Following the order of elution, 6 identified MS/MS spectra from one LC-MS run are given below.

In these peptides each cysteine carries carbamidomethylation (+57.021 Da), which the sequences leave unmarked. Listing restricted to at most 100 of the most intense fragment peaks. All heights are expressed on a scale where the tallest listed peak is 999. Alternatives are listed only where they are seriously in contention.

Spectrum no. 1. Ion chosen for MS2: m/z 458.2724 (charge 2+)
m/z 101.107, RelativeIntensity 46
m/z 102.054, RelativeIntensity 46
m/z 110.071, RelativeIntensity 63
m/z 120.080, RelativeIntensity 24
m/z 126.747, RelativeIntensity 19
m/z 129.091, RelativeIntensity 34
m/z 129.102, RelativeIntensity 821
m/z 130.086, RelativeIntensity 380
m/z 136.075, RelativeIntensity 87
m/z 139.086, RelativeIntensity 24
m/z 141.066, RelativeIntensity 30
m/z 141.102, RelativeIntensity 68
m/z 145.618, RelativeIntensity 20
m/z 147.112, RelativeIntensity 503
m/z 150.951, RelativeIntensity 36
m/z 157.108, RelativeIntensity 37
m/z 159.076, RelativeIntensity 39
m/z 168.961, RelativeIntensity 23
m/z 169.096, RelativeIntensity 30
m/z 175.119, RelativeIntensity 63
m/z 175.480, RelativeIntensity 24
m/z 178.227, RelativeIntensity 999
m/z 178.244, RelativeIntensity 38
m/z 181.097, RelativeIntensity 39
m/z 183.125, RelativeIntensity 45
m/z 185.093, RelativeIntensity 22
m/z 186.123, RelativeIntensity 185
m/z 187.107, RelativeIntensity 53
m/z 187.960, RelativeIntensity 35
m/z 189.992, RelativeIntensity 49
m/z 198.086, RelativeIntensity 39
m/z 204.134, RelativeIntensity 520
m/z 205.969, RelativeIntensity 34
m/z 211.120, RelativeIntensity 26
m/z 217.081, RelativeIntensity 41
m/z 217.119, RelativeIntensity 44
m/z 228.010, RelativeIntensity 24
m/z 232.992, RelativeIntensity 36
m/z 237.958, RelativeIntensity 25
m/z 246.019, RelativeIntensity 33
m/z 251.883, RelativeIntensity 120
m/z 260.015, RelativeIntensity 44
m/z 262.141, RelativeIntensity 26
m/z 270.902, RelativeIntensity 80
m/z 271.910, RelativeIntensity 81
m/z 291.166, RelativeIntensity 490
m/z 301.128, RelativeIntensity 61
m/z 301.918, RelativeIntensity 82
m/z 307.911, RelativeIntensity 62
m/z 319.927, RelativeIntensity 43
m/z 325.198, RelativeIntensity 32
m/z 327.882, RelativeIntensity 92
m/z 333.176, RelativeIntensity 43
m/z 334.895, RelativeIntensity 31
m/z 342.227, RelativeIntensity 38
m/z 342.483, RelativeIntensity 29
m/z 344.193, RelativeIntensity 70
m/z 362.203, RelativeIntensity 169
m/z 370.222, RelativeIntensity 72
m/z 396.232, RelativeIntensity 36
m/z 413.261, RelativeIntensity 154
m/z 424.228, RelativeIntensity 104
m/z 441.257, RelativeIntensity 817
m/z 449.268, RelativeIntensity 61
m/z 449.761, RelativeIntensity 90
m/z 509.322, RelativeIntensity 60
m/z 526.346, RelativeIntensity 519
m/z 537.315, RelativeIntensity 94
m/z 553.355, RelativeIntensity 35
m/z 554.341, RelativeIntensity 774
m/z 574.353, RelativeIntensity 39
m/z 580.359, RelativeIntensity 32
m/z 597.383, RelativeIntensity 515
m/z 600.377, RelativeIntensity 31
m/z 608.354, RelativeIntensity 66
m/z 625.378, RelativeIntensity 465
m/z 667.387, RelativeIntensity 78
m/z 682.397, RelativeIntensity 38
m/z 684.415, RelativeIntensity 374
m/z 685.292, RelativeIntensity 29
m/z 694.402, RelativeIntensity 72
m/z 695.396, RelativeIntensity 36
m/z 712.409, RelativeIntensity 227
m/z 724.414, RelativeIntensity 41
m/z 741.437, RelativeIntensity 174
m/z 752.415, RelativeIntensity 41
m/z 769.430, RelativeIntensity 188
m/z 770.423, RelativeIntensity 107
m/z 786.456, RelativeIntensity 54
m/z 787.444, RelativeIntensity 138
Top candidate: RAAAAIASGK (high)
Modified residues: none
Share of listed intensity explained: 69%
Neutral mass: 914.530 Da
Order taken from the database: R1-A4
Peaks accounted for:
101.107,immonium K
129.102,y1-H2O
130.086,y1-NH3
141.066,internal AS-H2O
147.112,y1
159.076,internal AS
186.123,y2-H2O
187.107,y2-NH3
204.134,y2
211.120,b2-NH3
291.166,y3
342.227,a4
344.193,y4-H2O
362.203,y4
370.222,b4
413.261,a5
424.228,b5-NH3
441.257,b5
449.268,prec-H2O²⁺
449.761,prec-NH3²⁺
526.346,a6
537.315,b6-NH3
554.341,b6
597.383,a7
608.354,b7-NH3
625.378,b7
684.415,a8
694.402,b8-H2O
712.409,b8
741.437,a9
769.430,b9

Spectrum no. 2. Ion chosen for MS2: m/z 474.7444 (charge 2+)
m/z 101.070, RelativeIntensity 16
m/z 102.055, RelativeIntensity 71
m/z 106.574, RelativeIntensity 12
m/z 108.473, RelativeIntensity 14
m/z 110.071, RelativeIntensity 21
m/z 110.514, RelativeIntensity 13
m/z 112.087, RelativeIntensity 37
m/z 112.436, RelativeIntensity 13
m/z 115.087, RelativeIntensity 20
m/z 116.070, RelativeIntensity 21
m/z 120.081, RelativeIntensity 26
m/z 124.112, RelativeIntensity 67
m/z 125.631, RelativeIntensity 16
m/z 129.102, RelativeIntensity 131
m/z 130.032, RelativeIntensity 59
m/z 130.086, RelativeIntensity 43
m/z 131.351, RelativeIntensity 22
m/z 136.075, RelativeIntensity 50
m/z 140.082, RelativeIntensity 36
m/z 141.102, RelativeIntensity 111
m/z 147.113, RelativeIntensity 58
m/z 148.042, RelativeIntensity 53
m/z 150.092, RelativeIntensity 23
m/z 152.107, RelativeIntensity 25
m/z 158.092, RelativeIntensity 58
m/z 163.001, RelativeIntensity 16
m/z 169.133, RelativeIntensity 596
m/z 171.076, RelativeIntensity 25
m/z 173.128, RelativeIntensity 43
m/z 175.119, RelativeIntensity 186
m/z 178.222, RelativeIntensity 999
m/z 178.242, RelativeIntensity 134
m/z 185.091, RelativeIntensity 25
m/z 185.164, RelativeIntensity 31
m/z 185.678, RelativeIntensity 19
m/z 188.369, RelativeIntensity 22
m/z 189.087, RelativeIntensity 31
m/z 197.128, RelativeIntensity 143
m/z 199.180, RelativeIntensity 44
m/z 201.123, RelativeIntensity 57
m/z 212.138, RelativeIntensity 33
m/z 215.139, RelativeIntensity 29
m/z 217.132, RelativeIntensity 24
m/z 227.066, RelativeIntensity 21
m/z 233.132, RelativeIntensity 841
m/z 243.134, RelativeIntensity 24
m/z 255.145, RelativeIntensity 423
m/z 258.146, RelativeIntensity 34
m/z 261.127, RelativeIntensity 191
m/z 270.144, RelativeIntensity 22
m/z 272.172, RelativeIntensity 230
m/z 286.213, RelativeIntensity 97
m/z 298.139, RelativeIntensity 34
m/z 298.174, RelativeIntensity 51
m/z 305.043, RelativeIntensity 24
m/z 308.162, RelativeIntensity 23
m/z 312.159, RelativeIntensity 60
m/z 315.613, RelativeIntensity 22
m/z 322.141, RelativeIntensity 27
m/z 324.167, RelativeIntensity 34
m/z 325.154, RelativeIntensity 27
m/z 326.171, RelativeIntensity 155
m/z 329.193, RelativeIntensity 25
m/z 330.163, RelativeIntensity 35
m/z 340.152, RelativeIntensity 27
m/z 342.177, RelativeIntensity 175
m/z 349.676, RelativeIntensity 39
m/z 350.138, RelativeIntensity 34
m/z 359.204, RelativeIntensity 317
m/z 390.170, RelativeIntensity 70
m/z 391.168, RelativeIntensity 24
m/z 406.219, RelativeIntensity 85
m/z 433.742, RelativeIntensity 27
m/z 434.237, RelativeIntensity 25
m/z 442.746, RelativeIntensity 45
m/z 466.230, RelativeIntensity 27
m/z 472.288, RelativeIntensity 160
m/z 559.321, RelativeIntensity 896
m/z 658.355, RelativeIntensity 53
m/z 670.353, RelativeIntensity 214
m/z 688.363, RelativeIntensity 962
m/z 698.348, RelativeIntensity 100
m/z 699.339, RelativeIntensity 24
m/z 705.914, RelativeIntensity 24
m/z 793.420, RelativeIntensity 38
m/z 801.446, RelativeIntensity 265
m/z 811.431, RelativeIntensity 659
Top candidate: M[Oxidation]LESISPR (high)
Modified residues: oxidation on M1
Share of listed intensity explained: 56%
Neutral mass: 947.474 Da
Order taken from the database: none
Peaks accounted for:
102.055,immonium E
112.087,immonium R-NH3
158.092,y1-NH3
173.128,internal SI-CO
175.119,y1
185.091,internal SP
197.128,b2-CH4SO
201.123,internal SI
215.139,internal LE-CO
233.132,a2
243.134,internal LE
255.145,y2-NH3
261.127,b2
272.172,y2
298.174,internal ISP
326.171,b3-CH4SO
342.177,y3-NH3
359.204,y3
390.170,b3
442.746,prec-CH4SO²⁺
466.230,prec-NH3²⁺
472.288,y4
559.321,y5
670.353,y6-H2O
688.363,y6
801.446,y7

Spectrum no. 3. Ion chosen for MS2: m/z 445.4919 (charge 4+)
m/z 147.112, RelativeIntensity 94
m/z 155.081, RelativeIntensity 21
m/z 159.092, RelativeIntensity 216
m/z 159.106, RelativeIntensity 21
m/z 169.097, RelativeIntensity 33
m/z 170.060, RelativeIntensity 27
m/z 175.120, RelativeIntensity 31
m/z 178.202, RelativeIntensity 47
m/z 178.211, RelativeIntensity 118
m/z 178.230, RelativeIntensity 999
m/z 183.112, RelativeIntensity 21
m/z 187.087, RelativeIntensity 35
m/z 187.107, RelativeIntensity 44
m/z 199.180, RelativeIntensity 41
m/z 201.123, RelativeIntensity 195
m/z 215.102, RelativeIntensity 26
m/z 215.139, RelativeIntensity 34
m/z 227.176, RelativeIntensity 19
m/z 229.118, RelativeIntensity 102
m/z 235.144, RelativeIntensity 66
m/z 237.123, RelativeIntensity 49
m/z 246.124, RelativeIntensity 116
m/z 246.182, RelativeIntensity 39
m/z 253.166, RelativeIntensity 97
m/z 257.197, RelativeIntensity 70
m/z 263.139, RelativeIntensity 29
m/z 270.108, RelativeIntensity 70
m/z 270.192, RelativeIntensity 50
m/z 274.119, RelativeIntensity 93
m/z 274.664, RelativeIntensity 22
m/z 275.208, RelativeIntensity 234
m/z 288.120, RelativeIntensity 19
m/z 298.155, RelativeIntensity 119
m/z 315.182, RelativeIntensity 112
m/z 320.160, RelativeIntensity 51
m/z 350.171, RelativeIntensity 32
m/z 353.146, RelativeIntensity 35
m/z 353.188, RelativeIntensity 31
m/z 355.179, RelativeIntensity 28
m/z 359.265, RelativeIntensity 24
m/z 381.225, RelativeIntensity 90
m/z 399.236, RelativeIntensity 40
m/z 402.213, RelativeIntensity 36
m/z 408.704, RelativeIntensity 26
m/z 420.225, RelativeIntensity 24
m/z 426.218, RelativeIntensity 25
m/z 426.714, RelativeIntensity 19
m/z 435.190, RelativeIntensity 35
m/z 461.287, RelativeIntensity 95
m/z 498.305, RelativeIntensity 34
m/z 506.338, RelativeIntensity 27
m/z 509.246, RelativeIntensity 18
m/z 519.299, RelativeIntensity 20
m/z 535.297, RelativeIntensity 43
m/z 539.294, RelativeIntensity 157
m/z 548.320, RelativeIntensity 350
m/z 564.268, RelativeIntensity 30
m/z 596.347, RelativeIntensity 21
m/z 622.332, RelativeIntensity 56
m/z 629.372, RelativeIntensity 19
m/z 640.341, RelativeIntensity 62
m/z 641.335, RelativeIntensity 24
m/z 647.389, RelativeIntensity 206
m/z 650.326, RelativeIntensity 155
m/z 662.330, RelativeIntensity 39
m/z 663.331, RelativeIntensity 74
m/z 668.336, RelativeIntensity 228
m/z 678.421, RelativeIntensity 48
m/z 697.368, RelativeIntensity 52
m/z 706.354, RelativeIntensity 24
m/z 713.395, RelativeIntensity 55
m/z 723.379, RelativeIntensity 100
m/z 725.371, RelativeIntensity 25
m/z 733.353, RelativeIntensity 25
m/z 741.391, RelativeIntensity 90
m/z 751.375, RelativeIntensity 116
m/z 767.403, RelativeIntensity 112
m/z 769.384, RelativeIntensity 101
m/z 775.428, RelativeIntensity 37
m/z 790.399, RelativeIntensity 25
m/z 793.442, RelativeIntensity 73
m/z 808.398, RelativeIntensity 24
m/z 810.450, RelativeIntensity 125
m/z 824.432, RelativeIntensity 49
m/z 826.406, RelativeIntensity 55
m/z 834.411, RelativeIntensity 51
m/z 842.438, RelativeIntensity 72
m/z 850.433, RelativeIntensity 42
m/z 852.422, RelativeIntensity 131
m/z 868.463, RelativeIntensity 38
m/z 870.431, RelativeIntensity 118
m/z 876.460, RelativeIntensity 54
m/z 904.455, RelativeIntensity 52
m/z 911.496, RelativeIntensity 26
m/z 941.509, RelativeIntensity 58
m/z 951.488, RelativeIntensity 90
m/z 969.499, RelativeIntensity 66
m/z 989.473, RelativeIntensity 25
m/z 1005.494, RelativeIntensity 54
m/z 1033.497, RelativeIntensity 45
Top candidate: VELRPGDTTYVSWKK (high)
Modified residues: none
Share of listed intensity explained: 33%
Neutral mass: 1777.938 Da
Order taken from the database: V1-E2, L3-R4, P5-D7
Peaks accounted for:
147.112,y1
159.092,immonium W
201.123,a2
229.118,b2
257.197,y2-H2O
270.108,internal PGD
274.664,y4²⁺
275.208,y2
350.171,internal YVS
381.225,internal ELR-H2O
399.236,internal ELR
402.213,internal SWK
426.218,b8-NH3²⁺
461.287,y3
498.305,b4
548.320,y4
629.372,y5-H2O
641.335,y11²⁺
647.389,y5
767.403,b7
810.450,y6
850.433,b8-H2O
868.463,b8
911.496,y7
941.509,a9
951.488,b9-H2O
969.499,b9

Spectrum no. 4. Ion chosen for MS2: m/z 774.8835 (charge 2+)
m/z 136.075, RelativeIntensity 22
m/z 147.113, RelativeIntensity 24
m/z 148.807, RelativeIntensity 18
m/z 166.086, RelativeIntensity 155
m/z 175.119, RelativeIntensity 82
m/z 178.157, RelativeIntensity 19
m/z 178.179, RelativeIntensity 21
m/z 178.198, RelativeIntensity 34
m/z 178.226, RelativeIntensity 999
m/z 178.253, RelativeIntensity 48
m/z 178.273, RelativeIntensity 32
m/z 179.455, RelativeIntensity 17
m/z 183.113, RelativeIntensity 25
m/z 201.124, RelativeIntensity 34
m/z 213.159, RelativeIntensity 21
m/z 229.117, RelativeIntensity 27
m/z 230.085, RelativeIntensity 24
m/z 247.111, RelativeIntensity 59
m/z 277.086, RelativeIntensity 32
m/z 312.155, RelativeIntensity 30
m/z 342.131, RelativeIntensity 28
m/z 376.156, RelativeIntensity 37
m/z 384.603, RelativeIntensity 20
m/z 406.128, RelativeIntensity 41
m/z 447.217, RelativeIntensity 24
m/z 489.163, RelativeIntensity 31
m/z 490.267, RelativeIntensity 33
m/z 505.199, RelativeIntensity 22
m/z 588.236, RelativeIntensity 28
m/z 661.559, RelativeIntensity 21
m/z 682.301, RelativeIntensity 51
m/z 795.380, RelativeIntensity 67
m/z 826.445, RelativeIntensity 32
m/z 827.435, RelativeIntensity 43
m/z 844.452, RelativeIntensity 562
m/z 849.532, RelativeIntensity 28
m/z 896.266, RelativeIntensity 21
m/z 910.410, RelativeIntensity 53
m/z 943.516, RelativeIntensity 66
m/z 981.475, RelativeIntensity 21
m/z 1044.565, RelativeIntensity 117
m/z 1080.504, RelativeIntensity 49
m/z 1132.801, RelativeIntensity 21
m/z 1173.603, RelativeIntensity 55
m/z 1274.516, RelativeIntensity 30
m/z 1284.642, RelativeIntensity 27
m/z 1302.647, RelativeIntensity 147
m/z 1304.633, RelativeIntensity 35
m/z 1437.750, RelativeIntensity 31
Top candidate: VM[Oxidation]EETVPSGILSDR (high)
Modified residues: oxidation on M2
Share of listed intensity explained: 41%
Neutral mass: 1547.752 Da
Order taken from the database: V1-M2, P7-I10, L11-D13
Peaks accounted for:
175.119,y1
183.113,b2-CH4SO
247.111,b2
312.155,b3-CH4SO
376.156,b3
406.128,internal M[Oxidation]EE
490.267,y4
505.199,b4
588.236,b5-H2O
826.445,y8-H2O
827.435,y8-NH3
844.452,y8
943.516,y9
1044.565,y10
1173.603,y11
1284.642,y12-H2O
1302.647,y12

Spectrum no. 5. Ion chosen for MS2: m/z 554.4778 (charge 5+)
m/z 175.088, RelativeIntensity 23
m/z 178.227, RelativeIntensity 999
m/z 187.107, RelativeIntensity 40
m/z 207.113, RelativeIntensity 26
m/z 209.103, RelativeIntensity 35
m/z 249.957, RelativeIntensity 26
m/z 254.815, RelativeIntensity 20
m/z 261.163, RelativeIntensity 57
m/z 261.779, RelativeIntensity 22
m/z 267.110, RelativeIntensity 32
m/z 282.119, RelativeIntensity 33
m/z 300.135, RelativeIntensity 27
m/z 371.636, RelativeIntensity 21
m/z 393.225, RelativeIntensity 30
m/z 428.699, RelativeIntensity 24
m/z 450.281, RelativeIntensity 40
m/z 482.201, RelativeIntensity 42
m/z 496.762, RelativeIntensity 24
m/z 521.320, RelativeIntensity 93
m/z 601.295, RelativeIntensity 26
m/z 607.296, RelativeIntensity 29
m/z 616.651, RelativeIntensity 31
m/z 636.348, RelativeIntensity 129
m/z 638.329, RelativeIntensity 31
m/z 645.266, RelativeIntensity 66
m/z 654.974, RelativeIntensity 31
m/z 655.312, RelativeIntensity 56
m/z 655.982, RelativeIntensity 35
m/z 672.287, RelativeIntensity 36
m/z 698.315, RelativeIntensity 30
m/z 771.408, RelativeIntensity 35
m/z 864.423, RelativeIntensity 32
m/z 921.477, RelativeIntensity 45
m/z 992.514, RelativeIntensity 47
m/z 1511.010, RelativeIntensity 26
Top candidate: SGHEAYIVSHNM[Oxidation]LLAHADAVDAFRK (fairly high)
Modified residues: oxidation on M12
Share of listed intensity explained: 30%
Neutral mass: 2767.353 Da
Order taken from the database: S1-H3, E4-A5, I7-H16, A19-V20, F23-K25
Peaks accounted for:
261.163,y4²⁺
282.119,b3
393.225,internal LAHA
450.281,y3
482.201,b5
496.762,y9²⁺
521.320,y4
636.348,y5
645.266,b6
654.974,b18³⁺
655.312,b18³⁺ M+1
921.477,y8
992.514,y9

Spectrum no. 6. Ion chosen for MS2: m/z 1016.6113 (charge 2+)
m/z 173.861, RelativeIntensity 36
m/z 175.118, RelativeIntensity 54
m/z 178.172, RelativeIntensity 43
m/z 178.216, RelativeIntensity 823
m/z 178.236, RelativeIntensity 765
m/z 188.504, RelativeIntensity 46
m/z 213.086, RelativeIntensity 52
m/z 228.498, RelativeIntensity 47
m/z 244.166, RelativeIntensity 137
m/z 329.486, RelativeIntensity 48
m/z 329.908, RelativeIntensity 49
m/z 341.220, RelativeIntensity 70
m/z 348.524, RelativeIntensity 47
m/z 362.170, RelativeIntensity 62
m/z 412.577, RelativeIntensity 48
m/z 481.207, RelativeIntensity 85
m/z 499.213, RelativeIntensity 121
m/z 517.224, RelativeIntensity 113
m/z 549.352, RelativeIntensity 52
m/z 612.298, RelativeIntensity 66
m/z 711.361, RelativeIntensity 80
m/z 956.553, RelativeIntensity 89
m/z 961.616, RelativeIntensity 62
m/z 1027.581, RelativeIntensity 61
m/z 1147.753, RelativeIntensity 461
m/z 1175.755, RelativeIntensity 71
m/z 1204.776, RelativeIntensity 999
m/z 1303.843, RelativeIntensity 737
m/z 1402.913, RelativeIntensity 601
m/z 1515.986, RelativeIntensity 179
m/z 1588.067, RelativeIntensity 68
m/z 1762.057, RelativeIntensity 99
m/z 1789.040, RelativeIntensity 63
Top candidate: GATESAIVVGPTLLRPILPK (fairly high)
Modified residues: none
Share of listed intensity explained: 56%
Neutral mass: 2031.208 Da
Order taken from the database: G1-A6, P11-L18, P19-K20
Peaks accounted for:
244.166,y2
499.213,b6-H2O
517.224,b6
612.298,b7-H2O
711.361,b8-H2O
1147.753,y10
1204.776,y11
1303.843,y12
1402.913,y13
1515.986,y14
1789.040,b18

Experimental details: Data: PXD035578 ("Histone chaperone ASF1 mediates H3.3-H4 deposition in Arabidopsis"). Organism: Arabidopsis thaliana. The study asks whether the Arabidopsis histone chaperone ASF1 works with the HIRA (H3.3) or CAF-1 (H3.1) deposition pathway. Immunoprecipitation-mass spectrometry of tagged ASF1A and ASF1B from inflorescences identified interacting proteins, alongside genetic, chromatin and transcriptomic analyses of asf1 mutants. Experimental condition: strain: Col-0; method: IP-MS, 140 min gradient, Orbitrap. Cleaved with trypsin. Precursor fragmentation: HCD.